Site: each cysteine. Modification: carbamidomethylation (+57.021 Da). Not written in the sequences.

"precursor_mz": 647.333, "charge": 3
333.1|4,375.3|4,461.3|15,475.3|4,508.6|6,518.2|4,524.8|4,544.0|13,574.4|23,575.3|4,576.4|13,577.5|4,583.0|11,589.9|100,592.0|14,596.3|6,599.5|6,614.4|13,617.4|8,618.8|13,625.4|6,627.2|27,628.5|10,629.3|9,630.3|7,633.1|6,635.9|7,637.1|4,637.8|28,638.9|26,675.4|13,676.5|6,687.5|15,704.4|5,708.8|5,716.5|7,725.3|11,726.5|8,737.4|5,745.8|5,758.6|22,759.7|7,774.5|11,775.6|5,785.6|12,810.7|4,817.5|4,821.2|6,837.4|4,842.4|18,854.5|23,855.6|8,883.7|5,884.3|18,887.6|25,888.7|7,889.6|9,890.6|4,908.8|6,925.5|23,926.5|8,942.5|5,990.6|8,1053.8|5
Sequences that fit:
  (-h2o)-ERQEAEEAKEALLQASR | firm
Modified residues: dehydration on the N-terminus | Molecular formula: C80H134N26O30 | Calculated mass: 1938.9759 Da | Matched intensity: 34% | From protein: Moesin (Msn, P26041) | Protein positions: 392-408 | Taxon: Mus musculus | Residues whose order the peaks leave open: E1-A5, Q14-S16
Explained peaks:
333.1|4 unknown,375.3|4 unknown,461.3|15 y4,475.3|4 unknown,508.6|6 y9^2+,518.2|4 unknown,524.8|4 unknown,544.0|13 y10^2+,574.4|23 y5,575.3|4 y5 13C,576.4|13 unknown,577.5|4 unknown,583.0|11 b10-H2O^2+,589.9|100 unknown,592.0|14 b10^2+,596.3|6 b5,599.5|6 unknown,614.4|13 unknown,617.4|8 unknown,618.8|13 unknown,625.4|6 unknown,627.2|27 unknown,628.5|10 unknown,629.3|9 unknown,630.3|7 unknown,633.1|6 unknown,635.9|7 unknown,637.1|4 unknown,637.8|28 unknown,638.9|26 unknown,675.4|13 unknown,676.5|6 unknown,687.5|15 y6,704.4|5 unknown,708.8|5 unknown,716.5|7 unknown,725.3|11 b6,726.5|8 unknown,737.4|5 unknown,745.8|5 unknown,758.6|22 y7,759.7|7 y7 13C,774.5|11 unknown,775.6|5 unknown,785.6|12 unknown,810.7|4 unknown,817.5|4 unknown,821.2|6 unknown,837.4|4 unknown,842.4|18 unknown,854.5|23 b7,855.6|8 b7 13C,883.7|5 b16^2+,884.3|18 unknown,887.6|25 y8,888.7|7 y8 13C,889.6|9 unknown,890.6|4 unknown,908.8|6 unknown,925.5|23 b8,926.5|8 b8 13C,942.5|5 unknown,990.6|8 unknown,1053.8|5 unknown

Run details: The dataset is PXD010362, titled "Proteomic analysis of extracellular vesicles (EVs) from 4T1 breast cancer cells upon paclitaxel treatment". The sample was sourced from Mus musculus. The sample: strain: 4T1; material: extracellular vesicles; treatment: paclitaxel; time: 72 h; medium: EV-depleted medium with 5% FBS. MS used: LTQ Orbitrap Elite. Fragment tolerance: 0.5 m/z.